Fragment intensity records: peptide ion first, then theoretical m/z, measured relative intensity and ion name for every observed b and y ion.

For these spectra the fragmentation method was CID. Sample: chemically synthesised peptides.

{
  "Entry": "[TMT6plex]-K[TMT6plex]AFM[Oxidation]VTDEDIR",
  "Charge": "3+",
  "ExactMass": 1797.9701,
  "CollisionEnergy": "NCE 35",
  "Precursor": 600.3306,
  "mass_to_charge": [756.394, 288.203, 634.360, 532.273, 403.230, 698.881, 526.322, 576.846, 812.936],
  "ab": [100, 30, 9, 3, 2, 2, 1, 1, 1],
  "assignment": ["b9^2", "y2", "b7^2", "y4", "y3", "b8^2", "b5^2", "b6^2", "b10^2"]
}

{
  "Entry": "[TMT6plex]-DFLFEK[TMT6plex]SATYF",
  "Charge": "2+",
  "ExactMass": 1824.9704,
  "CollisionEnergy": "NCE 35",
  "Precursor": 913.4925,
  "mass_to_charge": [749.421, 830.953, 881.461, 698.897, 663.379, 619.863, 605.350, 945.524, 1221.635, 345.197, 752.418, 492.266, 1074.567, 1481.788, 1334.719, 741.398, 1238.719, 667.863, 1325.751, 1396.788, 611.321, 329.150, 1497.835],
  "ab": [100, 57, 46, 44, 37, 30, 28, 26, 26, 25, 19, 18, 16, 16, 11, 5, 5, 3, 3, 3, 2, 1, 1],
  "assignment": ["b9^2", "b10^2", "b5", "b8^2", "b7^2", "b6^2", "b3", "y6", "y8", "b1", "b4", "b2", "y7", "y10", "y9", "y10^2", "b6", "y9^2", "b7", "b8", "y8^2", "y2", "b9"]
}

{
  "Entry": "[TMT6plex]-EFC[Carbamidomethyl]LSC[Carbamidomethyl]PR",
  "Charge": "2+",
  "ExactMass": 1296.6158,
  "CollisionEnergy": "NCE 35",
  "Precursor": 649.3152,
  "mass_to_charge": [939.418, 1026.459, 359.213, 866.428, 779.396, 666.312, 792.349, 506.281, 632.318, 519.234, 272.172, 432.202, 1123.511],
  "ab": [100, 79, 57, 57, 36, 35, 35, 33, 32, 28, 18, 9, 7],
  "assignment": ["y7", "b6", "b1", "b5", "b4", "b3", "y6", "b2", "y5", "y4", "y2", "y3", "b7"]
}

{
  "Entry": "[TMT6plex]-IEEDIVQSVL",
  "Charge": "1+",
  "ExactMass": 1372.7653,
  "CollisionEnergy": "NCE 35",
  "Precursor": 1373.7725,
  "mass_to_charge": [716.366, 1056.578, 928.519, 829.450, 1143.609, 1242.678, 601.339, 472.297],
  "ab": [100, 94, 91, 68, 59, 50, 10, 7],
  "assignment": ["b4", "b7", "b6", "b5", "b8", "b9", "b3", "b2"]
}

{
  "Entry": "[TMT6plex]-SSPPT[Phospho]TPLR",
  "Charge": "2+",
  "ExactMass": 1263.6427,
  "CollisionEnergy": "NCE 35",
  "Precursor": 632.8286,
  "mass_to_charge": [486.303, 385.256, 861.423, 404.234, 317.202, 764.370, 598.340, 779.354, 474.731, 880.401, 1090.538, 501.287, 243.655, 667.317, 948.455, 334.162, 288.203],
  "ab": [100, 26, 18, 17, 15, 12, 9, 7, 6, 6, 6, 4, 3, 3, 3, 2, 1],
  "assignment": ["y4", "y3", "y7", "b2", "b1", "y6", "b4", "b5", "y8^2", "b6", "b8", "b3", "y4^2", "y5", "y8", "y5^2", "y2"]
}

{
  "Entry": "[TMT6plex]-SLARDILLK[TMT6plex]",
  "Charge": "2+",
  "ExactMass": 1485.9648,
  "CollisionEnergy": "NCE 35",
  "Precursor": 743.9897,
  "mass_to_charge": [715.528, 772.451, 376.276, 1111.704, 657.424, 830.555, 489.360, 602.444, 998.620, 501.323, 556.355, 499.813, 317.202, 430.286, 585.892, 885.536, 386.729, 529.350, 986.656, 1057.693, 1170.777],
  "ab": [100, 68, 59, 49, 37, 37, 32, 20, 20, 12, 12, 10, 7, 7, 7, 7, 5, 5, 5, 5, 5],
  "assignment": ["y4", "b5", "y1", "b8", "b4", "y5", "y2", "y3", "b7", "b3", "b8^2", "b7^2", "b1", "b2", "y8^2", "b6", "b5^2", "y7^2", "y6", "y7", "y8"]
}

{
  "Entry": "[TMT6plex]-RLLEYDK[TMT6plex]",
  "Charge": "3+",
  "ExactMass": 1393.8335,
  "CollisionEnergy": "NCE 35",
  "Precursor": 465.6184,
  "mass_to_charge": [510.290, 376.276, 371.245, 654.366, 491.303, 452.776, 612.439, 193.639, 306.723, 783.409, 250.181, 741.482, 386.271, 448.750, 1019.572, 246.155, 327.687, 188.642, 499.355, 896.493, 1009.577, 904.545],
  "ab": [100, 93, 81, 65, 56, 22, 12, 10, 10, 9, 6, 6, 5, 4, 4, 3, 3, 2, 2, 2, 2, 1],
  "assignment": ["b6^2", "y1", "b4^2", "y3", "y2", "b5^2", "b3", "b1^2", "b3^2", "y4", "b2^2", "b4", "b1", "y5^2", "b6", "y2^2", "y3^2", "y1^2", "b2", "y5", "y6", "b5"]
}

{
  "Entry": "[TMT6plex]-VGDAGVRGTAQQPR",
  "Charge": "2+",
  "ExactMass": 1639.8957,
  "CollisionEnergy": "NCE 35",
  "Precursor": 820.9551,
  "mass_to_charge": [570.815, 501.287, 757.395, 1140.623, 572.324, 733.899, 685.373, 700.374, 728.414, 599.326, 621.344, 629.346, 884.515, 1466.791, 272.172, 557.314, 1069.586, 1369.739, 329.239],
  "ab": [100, 32, 21, 13, 9, 7, 6, 6, 4, 3, 3, 3, 3, 3, 2, 2, 2, 2, 1],
  "assignment": ["y11^2", "b3", "y7", "y11", "b4", "b13^2", "b12^2", "y6", "b6", "y5", "b11^2", "b5", "b7", "b13", "y2", "b10^2", "y10", "b12", "b1"]
}

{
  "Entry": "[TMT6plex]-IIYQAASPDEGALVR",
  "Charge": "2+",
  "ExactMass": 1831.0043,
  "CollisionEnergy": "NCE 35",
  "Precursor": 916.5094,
  "mass_to_charge": [1188.646, 976.567, 1376.680, 1489.765, 889.534, 1085.559, 1014.521, 943.484, 1213.617, 1317.689, 1657.900, 428.730, 1445.747, 1558.831, 343.254, 458.309, 607.312, 456.338, 1374.710],
  "ab": [100, 88, 86, 79, 76, 74, 71, 62, 34, 22, 17, 9, 9, 9, 7, 7, 7, 3, 3],
  "assignment": ["b9", "b7", "y13", "y14", "b6", "y11", "y10", "y9", "y12", "b10", "b14", "y8^2", "b12", "b13", "b1", "y4", "y12^2", "b2", "b11"]
}

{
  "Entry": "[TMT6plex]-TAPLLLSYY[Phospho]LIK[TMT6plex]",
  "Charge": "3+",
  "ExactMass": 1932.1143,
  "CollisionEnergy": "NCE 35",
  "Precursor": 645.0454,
  "mass_to_charge": [376.276, 489.360, 602.444, 838.560, 548.288, 612.392, 845.474, 504.772, 604.830, 725.476, 1088.655, 925.592, 801.959, 402.255, 766.441, 1008.537, 331.218, 499.308, 717.914, 1095.569, 1331.685, 1444.769, 423.240, 661.372],
  "ab": [100, 35, 34, 30, 24, 21, 19, 17, 17, 16, 12, 11, 6, 5, 5, 3, 2, 2, 2, 2, 2, 2, 1, 1],
  "assignment": ["y1", "y2", "y3", "b6", "y6^2", "b4", "y4", "y5^2", "y7^2", "b5", "b8", "b7", "y11^2", "b2", "y10^2", "y5", "b1", "b3", "y9^2", "y6", "b9", "b10", "y4^2", "y8^2"]
}

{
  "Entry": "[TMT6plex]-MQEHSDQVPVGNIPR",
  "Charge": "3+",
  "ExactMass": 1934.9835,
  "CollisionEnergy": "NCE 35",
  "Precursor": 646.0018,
  "mass_to_charge": [752.441, 592.782, 543.248, 376.724, 479.219, 556.320, 618.312, 1184.557, 755.371, 378.189, 489.269, 851.510, 421.705, 832.917, 881.443, 979.568, 655.389, 1181.627, 272.172, 499.299, 690.843, 776.375, 842.403, 957.430, 1094.595, 490.288, 659.847, 724.368, 788.397],
  "ab": [100, 91, 58, 15, 14, 7, 7, 7, 6, 5, 5, 5, 4, 4, 4, 4, 3, 3, 2, 2, 2, 2, 2, 2, 2, 1, 1, 1, 1],
  "assignment": ["y7", "b8^2", "b7^2", "y7^2", "b6^2", "y5", "b3", "b8", "b4", "b4^2", "b2", "y8", "b5^2", "b13^2", "b14^2", "y9", "y6", "y11", "y2", "y4", "b10^2", "b12^2", "b5", "b6", "y10", "y9^2", "y12^2", "y13^2", "y14^2"]
}